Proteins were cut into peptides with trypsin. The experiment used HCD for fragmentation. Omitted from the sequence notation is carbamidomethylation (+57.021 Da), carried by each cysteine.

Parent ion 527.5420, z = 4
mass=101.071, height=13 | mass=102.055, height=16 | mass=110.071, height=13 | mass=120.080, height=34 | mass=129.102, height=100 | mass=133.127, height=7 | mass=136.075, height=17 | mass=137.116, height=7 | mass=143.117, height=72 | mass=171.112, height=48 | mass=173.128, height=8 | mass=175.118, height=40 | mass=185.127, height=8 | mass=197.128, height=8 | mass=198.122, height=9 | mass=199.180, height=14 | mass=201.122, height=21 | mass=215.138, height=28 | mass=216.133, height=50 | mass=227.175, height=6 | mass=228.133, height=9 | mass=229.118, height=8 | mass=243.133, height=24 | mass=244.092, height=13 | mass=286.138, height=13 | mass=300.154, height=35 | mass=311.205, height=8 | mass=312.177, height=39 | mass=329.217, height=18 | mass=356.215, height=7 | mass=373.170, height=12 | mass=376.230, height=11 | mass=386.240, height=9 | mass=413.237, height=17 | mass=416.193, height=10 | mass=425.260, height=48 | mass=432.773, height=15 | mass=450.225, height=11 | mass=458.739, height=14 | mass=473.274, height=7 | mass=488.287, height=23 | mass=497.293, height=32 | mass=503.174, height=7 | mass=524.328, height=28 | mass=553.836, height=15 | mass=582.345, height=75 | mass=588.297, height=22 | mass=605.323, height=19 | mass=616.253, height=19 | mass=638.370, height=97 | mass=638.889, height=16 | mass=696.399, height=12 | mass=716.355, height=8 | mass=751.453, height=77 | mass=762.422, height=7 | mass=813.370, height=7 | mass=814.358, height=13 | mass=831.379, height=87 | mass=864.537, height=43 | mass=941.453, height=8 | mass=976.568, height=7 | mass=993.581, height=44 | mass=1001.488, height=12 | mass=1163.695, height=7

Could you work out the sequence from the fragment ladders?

Precursor neutral mass is 2106.139 Da (m/z 527.5420, charge state 4+).

The y ions, taken from the C-terminus, build up from water plus a proton (19.018):
y1 175.118: +156.100 = R
y2 312.177: +137.059 = H
y3 425.260: +113.083 = L/I
y4 524.328: +99.068 = V
y5 638.370: +114.042 = N
y6 751.453: +113.083 = L/I
y7 864.537: +113.084 = L/I
y8 993.581: +129.044 = E
y10 1163.695: +170.114 = a gap, perhaps A + V, or G + L/I
Going from the last y ion to the whole peptide (MH+): 943.45 = residues not identified by this step

b series, N-terminal residue first, counted from a proton (1.007):
b2 216.133: +215.126 = a gap, perhaps K + S
b3 329.217: +113.084 = L/I
b4 386.240: +57.023 = G
b5 473.274: +87.034 = S
b6 588.297: +115.023 = D
b7 716.355: +128.058 = Q
b8 831.379: +115.024 = D
b10 1001.488: +170.109 = a gap, perhaps A + V, or G + L/I

Across the two ladders, b 831.379 to the complement of y 1163.695: 113.08 = L/I
Across the two ladders, b 1001.488 to the complement of y 1163.695: 57.03 = G
Across the two ladders, b 1001.488 to the complement of y 993.581: 113.08 = L/I

These singly charged ions give only part of the sequence: [gap 215.126]LGSDQDLGLELLNVLHR. L = Leu or Ile.

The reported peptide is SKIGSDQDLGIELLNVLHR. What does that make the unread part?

- SK: calculated 215.127, observed 215.126
The peptide's calculated mass is 2106.143 Da.

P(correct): 0.99
Labelled peaks: {"Imm-Q": 101.071, "Imm-E": 102.055, "Imm-H": 110.071, "int IG-CO": 143.117, "int IG": 171.112, "y1": 175.118, "b2-H2O": 198.122, "int LL-CO": 199.180, "int DL-CO": 201.122, "int IE-CO": 215.138, "b2": 216.133, "int LL": 227.175, "b5-H2O++": 228.133, "int DL": 229.118, "int IE": 243.133, "int DQ": 244.092, "b6-NH3++": 286.138, "int GIE": 300.154, "b3-H2O": 311.205, "y2": 312.177, "b3": 329.217, "int IEL": 356.215, "int IGSD": 373.170, "y6++": 376.230, "b4": 386.240, "int LGIE": 413.237, "b8++": 416.193, "y3": 425.260, "y7++": 432.773, "b5": 473.274, "y8-H2O++": 488.287, "y8++": 497.293, "y4": 524.328, "y9++": 553.836, "y10++": 582.345, "b6": 588.297, "y5": 638.370, "y11++": 638.889, "y12++": 696.399, "b7": 716.355, "y6": 751.453, "b8-H2O": 813.370, "b8-NH3": 814.358, "b8": 831.379, "y7": 864.537, "y8": 993.581, "b10": 1001.488, "y10": 1163.695}